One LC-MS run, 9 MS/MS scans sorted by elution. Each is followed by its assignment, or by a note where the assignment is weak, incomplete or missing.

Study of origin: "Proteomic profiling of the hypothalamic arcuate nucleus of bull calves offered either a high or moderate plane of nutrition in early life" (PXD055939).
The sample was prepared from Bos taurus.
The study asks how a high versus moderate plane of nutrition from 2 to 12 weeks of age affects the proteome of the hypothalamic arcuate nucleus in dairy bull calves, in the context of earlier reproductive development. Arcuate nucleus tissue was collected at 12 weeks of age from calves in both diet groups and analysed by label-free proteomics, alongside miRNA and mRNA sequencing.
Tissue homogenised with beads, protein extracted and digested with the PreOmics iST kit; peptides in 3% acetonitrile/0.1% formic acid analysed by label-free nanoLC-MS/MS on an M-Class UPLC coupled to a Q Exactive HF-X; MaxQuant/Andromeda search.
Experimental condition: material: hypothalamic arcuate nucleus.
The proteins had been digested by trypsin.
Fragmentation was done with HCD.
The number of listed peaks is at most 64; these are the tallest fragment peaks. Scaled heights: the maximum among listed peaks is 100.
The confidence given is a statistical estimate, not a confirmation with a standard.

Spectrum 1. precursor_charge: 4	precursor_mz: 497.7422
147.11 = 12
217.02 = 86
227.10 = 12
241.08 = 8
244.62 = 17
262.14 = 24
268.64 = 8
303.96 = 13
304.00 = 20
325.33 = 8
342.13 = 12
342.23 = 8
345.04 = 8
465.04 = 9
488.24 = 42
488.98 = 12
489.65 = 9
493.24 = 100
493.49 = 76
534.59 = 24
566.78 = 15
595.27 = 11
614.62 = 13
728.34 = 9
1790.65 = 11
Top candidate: EEKPEKDAQDTTKPEDK
ID confidence: 90%
Mass error: +0.8 ppm
From protein: Brain acid soluble protein 1 (BASP1, P80724)
Observed mass: 1986.940 Da
Residues whose order the peaks leave open: E1-K3, P4-D7, A8-K13, P14-E15
Ions assigned:
147.11 = 12 [y1]
217.02 = 86 [?]
227.10 = 12 [int(PE)]
241.08 = 8 [b2-H2O]
244.62 = 17 [y4++]
262.14 = 24 [y2]
268.64 = 8 [?]
303.96 = 13 [?]
304.00 = 20 [?]
325.33 = 8 [?]
342.13 = 12 [int(PED)]
342.23 = 8 [?]
345.04 = 8 [?]
465.04 = 9 [?]
488.24 = 42 [y4]
488.98 = 12 [?]
489.65 = 9 [?]
493.24 = 100 [p-H2O++++]
493.49 = 76 [p-NH3++++]
534.59 = 24 [y14+++]
566.78 = 15 [y10++]
595.27 = 11 [b5-H2O]
614.62 = 13 [b16+++]
728.34 = 9 [?]
1790.65 = 11 [?]

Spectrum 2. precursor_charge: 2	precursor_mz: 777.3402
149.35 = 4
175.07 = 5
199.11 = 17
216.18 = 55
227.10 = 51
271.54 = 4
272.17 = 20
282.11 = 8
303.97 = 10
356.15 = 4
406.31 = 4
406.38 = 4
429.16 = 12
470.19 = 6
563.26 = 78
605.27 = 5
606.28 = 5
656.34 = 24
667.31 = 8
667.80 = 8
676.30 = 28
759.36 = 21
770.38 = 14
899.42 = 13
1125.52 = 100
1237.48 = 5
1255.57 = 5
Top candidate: DSPEPEENPASEPR
ID confidence: 90%
Mass error: +1.1 ppm
From protein: Hepatic and glial cell adhesion molecule (HEPACAM, A4FUY1)
Observed mass: 1552.666 Da
Residues whose order the peaks leave open: D1-S2, P3-E4, P5-E6, P9-E12, P13-R14
Ions assigned:
149.35 = 4 [?]
175.07 = 5 [a2]
199.11 = 17 [int(PE-CO)]
216.18 = 55 [?]
227.10 = 51 [int(PE)]
271.54 = 4 [?]
272.17 = 20 [y2]
282.11 = 8 [b3-H2O]
303.97 = 10 [?]
356.15 = 4 [int(EPE)]
406.31 = 4 [?]
406.38 = 4 [?]
429.16 = 12 [b4]
470.19 = 6 [int(PEEN)]
563.26 = 78 [y10++]
605.27 = 5 [?]
606.28 = 5 [?]
656.34 = 24 [y6]
667.31 = 8 [y12-H2O++]
667.80 = 8 [y12-NH3++]
676.30 = 28 [y12++]
759.36 = 21 [?]
770.38 = 14 [y7]
899.42 = 13 [y8]
1125.52 = 100 [y10]
1237.48 = 5 [?]
1255.57 = 5 [?]

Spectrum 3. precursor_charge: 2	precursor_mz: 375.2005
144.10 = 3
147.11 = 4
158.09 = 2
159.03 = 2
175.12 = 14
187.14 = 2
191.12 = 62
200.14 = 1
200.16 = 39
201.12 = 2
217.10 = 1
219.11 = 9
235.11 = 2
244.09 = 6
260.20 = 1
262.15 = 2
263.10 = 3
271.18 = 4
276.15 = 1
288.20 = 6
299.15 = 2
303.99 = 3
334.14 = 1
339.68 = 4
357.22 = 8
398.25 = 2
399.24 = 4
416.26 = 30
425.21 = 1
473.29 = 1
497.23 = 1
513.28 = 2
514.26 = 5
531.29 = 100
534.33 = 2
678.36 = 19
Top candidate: FADGALR
ID confidence: 45%
Could also be: AFDALGR (confidence 25%); AFDGALR (confidence 15%)
Observed mass: 748.386 Da
Ions assigned under the best match:
144.10 = 3 [?]
147.11 = 4 [?]
158.09 = 2 [y1-NH3]
159.03 = 2 [?]
175.12 = 14 [y1]
187.14 = 2 [?]
191.12 = 62 [a2]
200.14 = 1 [?]
200.16 = 39 [?]
201.12 = 2 [?]
217.10 = 1 [?]
219.11 = 9 [b2]
235.11 = 2 [?]
244.09 = 6 [int(ADG)]
260.20 = 1 [?]
262.15 = 2 [?]
263.10 = 3 [?]
271.18 = 4 [y2-NH3]
276.15 = 1 [?]
288.20 = 6 [y2]
299.15 = 2 [?]
303.99 = 3 [?]
334.14 = 1 [b3]
339.68 = 4 [?]
357.22 = 8 [?]
398.25 = 2 [y4-H2O]
399.24 = 4 [y4-NH3]
416.26 = 30 [y4]
425.21 = 1 [?]
473.29 = 1 [?]
497.23 = 1 [?]
513.28 = 2 [y5-H2O]
514.26 = 5 [y5-NH3]
531.29 = 100 [y5]
534.33 = 2 [?]
678.36 = 19 [?]

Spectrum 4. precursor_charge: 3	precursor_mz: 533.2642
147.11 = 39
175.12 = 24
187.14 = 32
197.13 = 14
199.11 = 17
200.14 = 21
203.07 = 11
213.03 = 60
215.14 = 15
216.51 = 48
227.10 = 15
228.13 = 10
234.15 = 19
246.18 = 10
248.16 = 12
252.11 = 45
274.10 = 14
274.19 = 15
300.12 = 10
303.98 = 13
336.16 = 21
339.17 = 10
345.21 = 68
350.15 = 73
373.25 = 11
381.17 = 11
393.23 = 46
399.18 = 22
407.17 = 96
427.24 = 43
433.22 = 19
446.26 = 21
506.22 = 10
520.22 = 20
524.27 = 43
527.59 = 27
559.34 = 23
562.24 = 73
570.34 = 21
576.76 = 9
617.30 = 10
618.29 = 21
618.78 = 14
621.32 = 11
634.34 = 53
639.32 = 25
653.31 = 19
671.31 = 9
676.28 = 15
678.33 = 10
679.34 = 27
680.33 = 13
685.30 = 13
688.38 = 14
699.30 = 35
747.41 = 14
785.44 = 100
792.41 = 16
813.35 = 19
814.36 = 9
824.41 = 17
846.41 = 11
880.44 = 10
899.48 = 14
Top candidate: HNFYHNPELTPTK
ID confidence: 99%
Mass error: +1.4 ppm
Observed mass: 1596.771 Da
Residues whose order the peaks leave open: H1-N2
Ions assigned:
147.11 = 39 [y1]
175.12 = 24 [?]
187.14 = 32 [int(LT-CO)]
197.13 = 14 [int(LT-H2O)]
199.11 = 17 [int(TP)]
200.14 = 21 [?]
203.07 = 11 [?]
213.03 = 60 [?]
215.14 = 15 [int(LT)]
216.51 = 48 [?]
227.10 = 15 [int(PE)]
228.13 = 10 [?]
234.15 = 19 [?]
246.18 = 10 [?]
248.16 = 12 [y2]
252.11 = 45 [b2]
274.10 = 14 [?]
274.19 = 15 [?]
300.12 = 10 [?]
303.98 = 13 [?]
336.16 = 21 [?]
339.17 = 10 [?]
345.21 = 68 [y3]
350.15 = 73 [b5++]
373.25 = 11 [?]
381.17 = 11 [b3-H2O]
393.23 = 46 [y7++]
399.18 = 22 [b3]
407.17 = 96 [b6++]
427.24 = 43 [?]
433.22 = 19 [?]
446.26 = 21 [y4]
506.22 = 10 [?]
520.22 = 20 [b8++]
524.27 = 43 [?]
527.59 = 27 [p-NH3+++]
559.34 = 23 [y5]
562.24 = 73 [b4]
570.34 = 21 [?]
576.76 = 9 [b9++]
617.30 = 10 [?]
618.29 = 21 [b10-H2O++]
618.78 = 14 [b10-NH3++]
621.32 = 11 [?]
634.34 = 53 [?]
639.32 = 25 [?]
653.31 = 19 [?]
671.31 = 9 [a5]
676.28 = 15 [?]
678.33 = 10 [?]
679.34 = 27 [?]
680.33 = 13 [?]
685.30 = 13 [?]
688.38 = 14 [y6]
699.30 = 35 [b5]
747.41 = 14 [?]
785.44 = 100 [y7]
792.41 = 16 [?]
813.35 = 19 [b6]
814.36 = 9 [?]
824.41 = 17 [?]
846.41 = 11 [?]
880.44 = 10 [?]
899.48 = 14 [y8]

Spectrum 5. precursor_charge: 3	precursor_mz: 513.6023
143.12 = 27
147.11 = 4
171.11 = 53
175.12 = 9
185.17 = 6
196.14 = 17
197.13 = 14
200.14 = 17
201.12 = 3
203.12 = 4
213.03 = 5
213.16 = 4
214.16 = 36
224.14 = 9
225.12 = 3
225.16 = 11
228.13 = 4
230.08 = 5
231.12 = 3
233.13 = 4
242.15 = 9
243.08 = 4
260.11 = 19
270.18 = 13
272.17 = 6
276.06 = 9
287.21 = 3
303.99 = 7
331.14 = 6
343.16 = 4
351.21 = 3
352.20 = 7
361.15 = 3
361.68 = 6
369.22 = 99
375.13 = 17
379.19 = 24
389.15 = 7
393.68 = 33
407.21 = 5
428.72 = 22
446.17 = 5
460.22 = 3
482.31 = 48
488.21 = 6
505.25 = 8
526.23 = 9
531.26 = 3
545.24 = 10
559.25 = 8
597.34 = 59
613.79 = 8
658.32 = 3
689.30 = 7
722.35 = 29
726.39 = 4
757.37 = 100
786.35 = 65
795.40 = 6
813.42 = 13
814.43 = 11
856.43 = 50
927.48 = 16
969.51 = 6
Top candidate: NIDNLGVSGGSLHQK
ID confidence: 90%
Mass error: +0.1 ppm
From protein: Superkiller complex protein 3 (SKIC3, A0A3Q1M8Y4)
Observed mass: 1537.785 Da
Residues whose order the peaks leave open: N1-I2, N4-L5, G6-V7, G9-Q14
Ions assigned:
143.12 = 27 [?]
147.11 = 4 [y1]
171.11 = 53 [?]
175.12 = 9 [?]
185.17 = 6 [?]
196.14 = 17 [?]
197.13 = 14 [?]
200.14 = 17 [a2]
201.12 = 3 [?]
203.12 = 4 [?]
213.03 = 5 [?]
213.16 = 4 [?]
214.16 = 36 [?]
224.14 = 9 [?]
225.12 = 3 [?]
225.16 = 11 [?]
228.13 = 4 [b2]
230.08 = 5 [?]
231.12 = 3 [?]
233.13 = 4 [?]
242.15 = 9 [?]
243.08 = 4 [?]
260.11 = 19 [?]
270.18 = 13 [?]
272.17 = 6 [?]
276.06 = 9 [?]
287.21 = 3 [?]
303.99 = 7 [?]
331.14 = 6 [?]
343.16 = 4 [b3]
351.21 = 3 [?]
352.20 = 7 [?]
361.15 = 3 [?]
361.68 = 6 [?]
369.22 = 99 [?]
375.13 = 17 [?]
379.19 = 24 [?]
389.15 = 7 [?]
393.68 = 33 [?]
407.21 = 5 [y8++]
428.72 = 22 [?]
446.17 = 5 [?]
460.22 = 3 [?]
482.31 = 48 [?]
488.21 = 6 [?]
505.25 = 8 [?]
526.23 = 9 [?]
531.26 = 3 [?]
545.24 = 10 [?]
559.25 = 8 [?]
597.34 = 59 [?]
613.79 = 8 [?]
658.32 = 3 [?]
689.30 = 7 [?]
722.35 = 29 [?]
726.39 = 4 [b7]
757.37 = 100 [?]
786.35 = 65 [?]
795.40 = 6 [b8-H2O]
813.42 = 13 [b8]
814.43 = 11 [?]
856.43 = 50 [?]
927.48 = 16 [?]
969.51 = 6 [y10]

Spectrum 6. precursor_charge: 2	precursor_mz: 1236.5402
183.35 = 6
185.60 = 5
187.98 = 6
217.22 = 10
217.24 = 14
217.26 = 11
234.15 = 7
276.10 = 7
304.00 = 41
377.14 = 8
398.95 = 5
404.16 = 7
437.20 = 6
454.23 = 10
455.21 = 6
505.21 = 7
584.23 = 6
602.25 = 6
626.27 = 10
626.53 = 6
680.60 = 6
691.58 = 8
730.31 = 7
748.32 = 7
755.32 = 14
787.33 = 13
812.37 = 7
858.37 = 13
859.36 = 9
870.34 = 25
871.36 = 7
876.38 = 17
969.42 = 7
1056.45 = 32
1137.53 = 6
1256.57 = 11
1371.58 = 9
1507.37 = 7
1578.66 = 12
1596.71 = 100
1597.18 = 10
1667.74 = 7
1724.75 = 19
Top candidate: EEITM(ox)QGAPQDSISVDEGDGYSK
ID confidence: 99%
Mass error: +0.5 ppm
From protein: Ankyrin 2 (ANK2, A0AAA9T728)
Observed mass: 2471.066 Da
Residues whose order the peaks leave open: E1-Q6, P9-Q10, S12-I13, G18-D19, G20-Y21, S22-K23
Ions assigned:
183.35 = 6 [?]
185.60 = 5 [?]
187.98 = 6 [?]
217.22 = 10 [?]
217.24 = 14 [?]
217.26 = 11 [?]
234.15 = 7 [y2]
276.10 = 7 [int(M(ox)Q)]
304.00 = 41 [?]
377.14 = 8 [?]
398.95 = 5 [?]
404.16 = 7 [int(M(ox)QGA)]
437.20 = 6 [y4-NH3]
454.23 = 10 [y4]
455.21 = 6 [b4-H2O]
505.21 = 7 [?]
584.23 = 6 [?]
602.25 = 6 [b5-H2O]
626.27 = 10 [y6]
626.53 = 6 [?]
680.60 = 6 [?]
691.58 = 8 [?]
730.31 = 7 [b6-H2O]
748.32 = 7 [b6]
755.32 = 14 [y7]
787.33 = 13 [b7-H2O]
812.37 = 7 [?]
858.37 = 13 [b8-H2O]
859.36 = 9 [b8-NH3]
870.34 = 25 [y8]
871.36 = 7 [?]
876.38 = 17 [b8]
969.42 = 7 [y9]
1056.45 = 32 [y10]
1137.53 = 6 [?]
1256.57 = 11 [y12]
1371.58 = 9 [y13]
1507.37 = 7 [?]
1578.66 = 12 [y15-H2O]
1596.71 = 100 [y15]
1597.18 = 10 [?]
1667.74 = 7 [y16]
1724.75 = 19 [y17]

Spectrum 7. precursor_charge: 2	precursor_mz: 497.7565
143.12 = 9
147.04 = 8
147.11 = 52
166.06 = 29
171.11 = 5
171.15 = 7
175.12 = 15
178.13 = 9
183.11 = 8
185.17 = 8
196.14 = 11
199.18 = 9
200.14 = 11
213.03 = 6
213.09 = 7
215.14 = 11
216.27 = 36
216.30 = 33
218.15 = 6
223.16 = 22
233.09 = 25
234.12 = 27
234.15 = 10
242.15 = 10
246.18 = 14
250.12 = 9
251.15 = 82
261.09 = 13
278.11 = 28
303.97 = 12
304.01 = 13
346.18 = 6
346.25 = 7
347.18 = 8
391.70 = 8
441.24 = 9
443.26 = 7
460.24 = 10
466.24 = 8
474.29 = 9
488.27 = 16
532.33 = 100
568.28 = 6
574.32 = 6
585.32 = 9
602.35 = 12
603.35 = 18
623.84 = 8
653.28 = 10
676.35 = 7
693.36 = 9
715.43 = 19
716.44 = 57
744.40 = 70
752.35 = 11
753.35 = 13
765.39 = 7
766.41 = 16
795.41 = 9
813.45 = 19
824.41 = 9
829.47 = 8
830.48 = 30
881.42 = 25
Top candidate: LGMLNTMSK
ID confidence: 90%
Mass error: -0.3 ppm
From protein: SH3 domain containing GRB2 like 3, endophilin A3 (SH3GL3, A0AAA9SU57)
Observed mass: 993.498 Da
Residues whose order the peaks leave open: L4-M7
Ions assigned:
143.12 = 9 [a2]
147.04 = 8 [?]
147.11 = 52 [y1]
166.06 = 29 [?]
171.11 = 5 [b2]
171.15 = 7 [?]
175.12 = 15 [?]
178.13 = 9 [?]
183.11 = 8 [?]
185.17 = 8 [?]
196.14 = 11 [?]
199.18 = 9 [?]
200.14 = 11 [?]
213.03 = 6 [?]
213.09 = 7 [?]
215.14 = 11 [?]
216.27 = 36 [?]
216.30 = 33 [?]
218.15 = 6 [?]
223.16 = 22 [?]
233.09 = 25 [?]
234.12 = 27 [?]
234.15 = 10 [y2]
242.15 = 10 [?]
246.18 = 14 [?]
250.12 = 9 [?]
251.15 = 82 [?]
261.09 = 13 [?]
278.11 = 28 [?]
303.97 = 12 [?]
304.01 = 13 [?]
346.18 = 6 [?]
346.25 = 7 [?]
347.18 = 8 [y6++]
391.70 = 8 [?]
441.24 = 9 [?]
443.26 = 7 [?]
460.24 = 10 [?]
466.24 = 8 [?]
474.29 = 9 [?]
488.27 = 16 [?]
532.33 = 100 [?]
568.28 = 6 [?]
574.32 = 6 [?]
585.32 = 9 [?]
602.35 = 12 [?]
603.35 = 18 [?]
623.84 = 8 [?]
653.28 = 10 [?]
676.35 = 7 [?]
693.36 = 9 [y6]
715.43 = 19 [?]
716.44 = 57 [?]
744.40 = 70 [?]
752.35 = 11 [?]
753.35 = 13 [?]
765.39 = 7 [?]
766.41 = 16 [?]
795.41 = 9 [?]
813.45 = 19 [?]
824.41 = 9 [y7]
829.47 = 8 [?]
830.48 = 30 [?]
881.42 = 25 [y8]
Probably mixed in: YNLQEVVK [z=2] - y2 246.18, b2 278.11, y4 474.29, y5 602.35, y6 715.43, y7 829.47

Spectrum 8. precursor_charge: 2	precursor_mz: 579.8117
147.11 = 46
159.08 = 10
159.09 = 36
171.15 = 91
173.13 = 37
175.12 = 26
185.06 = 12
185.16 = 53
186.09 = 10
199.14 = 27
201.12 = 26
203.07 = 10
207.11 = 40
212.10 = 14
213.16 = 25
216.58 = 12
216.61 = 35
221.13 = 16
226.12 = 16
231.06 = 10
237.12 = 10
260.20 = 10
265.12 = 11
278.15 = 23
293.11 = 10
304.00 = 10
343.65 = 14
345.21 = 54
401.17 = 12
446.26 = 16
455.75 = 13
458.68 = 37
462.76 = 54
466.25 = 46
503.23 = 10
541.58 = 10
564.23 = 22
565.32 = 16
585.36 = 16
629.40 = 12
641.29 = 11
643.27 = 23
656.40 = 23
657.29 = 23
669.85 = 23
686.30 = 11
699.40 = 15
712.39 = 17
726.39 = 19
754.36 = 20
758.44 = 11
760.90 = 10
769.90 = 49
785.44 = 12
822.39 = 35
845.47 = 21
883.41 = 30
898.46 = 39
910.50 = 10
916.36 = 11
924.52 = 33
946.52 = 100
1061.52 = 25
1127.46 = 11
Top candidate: SFPQNPVELK
ID confidence: 80%
Could also be: TFPNNPVELK (confidence 10%)
Observed mass: 1157.609 Da
Ions assigned under the best match:
147.11 = 46 [y1]
159.08 = 10 [?]
159.09 = 36 [?]
171.15 = 91 [?]
173.13 = 37 [?]
175.12 = 26 [?]
185.06 = 12 [?]
185.16 = 53 [?]
186.09 = 10 [?]
199.14 = 27 [?]
201.12 = 26 [?]
203.07 = 10 [?]
207.11 = 40 [a2]
212.10 = 14 [?]
213.16 = 25 [?]
216.58 = 12 [?]
216.61 = 35 [?]
221.13 = 16 [?]
226.12 = 16 [?]
231.06 = 10 [?]
237.12 = 10 [?]
260.20 = 10 [y2]
265.12 = 11 [?]
278.15 = 23 [?]
293.11 = 10 [?]
304.00 = 10 [?]
343.65 = 14 [?]
345.21 = 54 [?]
401.17 = 12 [?]
446.26 = 16 [?]
455.75 = 13 [?]
458.68 = 37 [?]
462.76 = 54 [y8++]
466.25 = 46 [?]
503.23 = 10 [?]
541.58 = 10 [?]
564.23 = 22 [?]
565.32 = 16 [?]
585.36 = 16 [y5]
629.40 = 12 [?]
641.29 = 11 [?]
643.27 = 23 [?]
656.40 = 23 [?]
657.29 = 23 [?]
669.85 = 23 [?]
686.30 = 11 [?]
699.40 = 15 [y6]
712.39 = 17 [?]
726.39 = 19 [?]
754.36 = 20 [?]
758.44 = 11 [?]
760.90 = 10 [?]
769.90 = 49 [?]
785.44 = 12 [?]
822.39 = 35 [?]
845.47 = 21 [?]
883.41 = 30 [?]
898.46 = 39 [?]
910.50 = 10 [?]
916.36 = 11 [?]
924.52 = 33 [y8]
946.52 = 100 [?]
1061.52 = 25 [?]
1127.46 = 11 [?]
Probably mixed in: IVTSEEVIIR [z=2] - y1 175.12, b2 213.16, y5 629.40, y6 758.44, y7 845.47, y8 946.52

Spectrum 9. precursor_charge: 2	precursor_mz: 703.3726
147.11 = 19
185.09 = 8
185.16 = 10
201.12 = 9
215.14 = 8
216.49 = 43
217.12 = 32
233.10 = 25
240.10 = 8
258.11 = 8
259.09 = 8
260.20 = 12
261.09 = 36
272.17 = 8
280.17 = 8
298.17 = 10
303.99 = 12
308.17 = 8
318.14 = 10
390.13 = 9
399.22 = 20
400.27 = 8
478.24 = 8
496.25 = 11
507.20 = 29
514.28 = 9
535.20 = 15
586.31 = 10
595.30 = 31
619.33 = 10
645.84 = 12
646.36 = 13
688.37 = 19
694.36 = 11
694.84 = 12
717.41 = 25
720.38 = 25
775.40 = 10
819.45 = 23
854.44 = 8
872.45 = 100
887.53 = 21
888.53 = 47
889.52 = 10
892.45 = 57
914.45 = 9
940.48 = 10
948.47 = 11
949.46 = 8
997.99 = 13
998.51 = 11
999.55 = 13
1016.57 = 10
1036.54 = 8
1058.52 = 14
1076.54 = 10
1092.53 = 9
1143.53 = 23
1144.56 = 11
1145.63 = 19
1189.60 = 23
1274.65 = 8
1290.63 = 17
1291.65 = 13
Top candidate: GIHTSPLGEPSLTP
ID confidence: 90%
Mass error: +4.1 ppm
From protein: Fibrinogen alpha chain (FGA, P02672)
Observed mass: 1404.731 Da
Residues whose order the peaks leave open: G1-H3, T4-S5, P6-E9, P10-S11
Ions assigned:
147.11 = 19 [?]
185.09 = 8 [?]
185.16 = 10 [?]
201.12 = 9 [?]
215.14 = 8 [?]
216.49 = 43 [?]
217.12 = 32 [y2]
233.10 = 25 [?]
240.10 = 8 [?]
258.11 = 8 [?]
259.09 = 8 [?]
260.20 = 12 [?]
261.09 = 36 [?]
272.17 = 8 [?]
280.17 = 8 [int(SPL-H2O)]
298.17 = 10 [int(SPL)]
303.99 = 12 [?]
308.17 = 8 [b3]
318.14 = 10 [?]
390.13 = 9 [?]
399.22 = 20 [y4-H2O]
400.27 = 8 [?]
478.24 = 8 [b5-H2O]
496.25 = 11 [b5]
507.20 = 29 [?]
514.28 = 9 [y5]
535.20 = 15 [?]
586.31 = 10 [b12-H2O++]
595.30 = 31 [?]
619.33 = 10 [?]
645.84 = 12 [b13++]
646.36 = 13 [?]
688.37 = 19 [b7-H2O]
694.36 = 11 [p-H2O++]
694.84 = 12 [?]
717.41 = 25 [?]
720.38 = 25 [?]
775.40 = 10 [?]
819.45 = 23 [?]
854.44 = 8 [?]
872.45 = 100 [?]
887.53 = 21 [?]
888.53 = 47 [?]
889.52 = 10 [?]
892.45 = 57 [b9]
914.45 = 9 [?]
940.48 = 10 [?]
948.47 = 11 [?]
949.46 = 8 [?]
997.99 = 13 [?]
998.51 = 11 [?]
999.55 = 13 [?]
1016.57 = 10 [?]
1036.54 = 8 [?]
1058.52 = 14 [b11-H2O]
1076.54 = 10 [b11]
1092.53 = 9 [?]
1143.53 = 23 [?]
1144.56 = 11 [?]
1145.63 = 19 [?]
1189.60 = 23 [?]
1274.65 = 8 [?]
1290.63 = 17 [?]
1291.65 = 13 [?]
Probably mixed in: IVDRIDSDGDGFVTTEELK [z=3] - y1 147.11, y2 260.20, y5 619.33, y6 720.38, y7 819.45, b11 1143.53